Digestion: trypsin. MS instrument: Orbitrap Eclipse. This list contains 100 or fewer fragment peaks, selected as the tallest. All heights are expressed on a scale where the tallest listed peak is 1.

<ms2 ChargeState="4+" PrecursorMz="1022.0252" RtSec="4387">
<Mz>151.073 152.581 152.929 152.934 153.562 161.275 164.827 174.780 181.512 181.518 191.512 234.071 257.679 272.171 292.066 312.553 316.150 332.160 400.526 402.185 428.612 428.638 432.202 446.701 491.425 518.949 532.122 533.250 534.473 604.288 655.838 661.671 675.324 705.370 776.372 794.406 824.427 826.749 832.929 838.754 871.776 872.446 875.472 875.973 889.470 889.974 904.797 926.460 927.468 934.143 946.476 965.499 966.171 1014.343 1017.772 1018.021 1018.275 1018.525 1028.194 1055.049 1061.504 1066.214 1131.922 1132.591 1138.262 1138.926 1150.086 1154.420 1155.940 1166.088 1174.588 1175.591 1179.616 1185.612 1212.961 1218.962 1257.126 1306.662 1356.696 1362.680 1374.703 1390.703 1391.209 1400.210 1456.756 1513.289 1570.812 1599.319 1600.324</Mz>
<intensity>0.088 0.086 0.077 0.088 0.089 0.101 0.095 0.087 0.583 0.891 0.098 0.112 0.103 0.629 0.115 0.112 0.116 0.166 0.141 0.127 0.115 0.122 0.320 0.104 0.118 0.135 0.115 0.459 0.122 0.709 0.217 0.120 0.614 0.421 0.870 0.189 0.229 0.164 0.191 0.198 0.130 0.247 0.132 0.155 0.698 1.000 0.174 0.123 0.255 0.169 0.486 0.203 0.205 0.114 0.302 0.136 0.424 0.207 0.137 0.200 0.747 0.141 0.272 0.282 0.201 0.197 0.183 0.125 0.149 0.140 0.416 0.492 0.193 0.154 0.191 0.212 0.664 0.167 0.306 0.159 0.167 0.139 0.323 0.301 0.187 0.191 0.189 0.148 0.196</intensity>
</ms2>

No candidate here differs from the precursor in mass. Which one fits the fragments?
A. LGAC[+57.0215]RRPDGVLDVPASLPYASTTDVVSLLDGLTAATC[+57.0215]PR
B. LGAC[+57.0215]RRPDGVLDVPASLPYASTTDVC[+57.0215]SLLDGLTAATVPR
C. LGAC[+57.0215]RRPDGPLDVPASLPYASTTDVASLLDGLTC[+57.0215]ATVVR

(A)
Match counts for b and y ions: 19 for A, 10 for B and 5 for C.

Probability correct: 99%
Fragment ions: 272.171 (y2+), 316.150 (int. TDV), 332.160 (int. PYA), 402.185 (b4+), 432.202 (y3+), 533.250 (y4+), 604.288 (y5+), 655.838 (b12++), 675.324 (y6+), 705.370 (b13++), 776.372 (y7+), 794.406 (b7-NH3+), 832.929 (b16++), 926.460 (b8+), 946.476 (y9+), 1017.772 (parent-NH3++++), 1018.021 (parent-NH3++++ iso1), 1018.275 (parent-NH3++++ iso2), 1018.525 (parent-NH3++++ iso3), 1055.049 (b20++), 1061.504 (y10+), 1066.214 (b31+++), 1174.588 (y11+), 1175.591 (y11+ iso1), 1257.126 (b24++), 1306.662 (b25++), 1356.696 (y13-H2O+), 1374.703 (y13+), 1390.703 (b27-H2O++), 1391.209 (b27-NH3++), 1456.756 (y14-NH3+)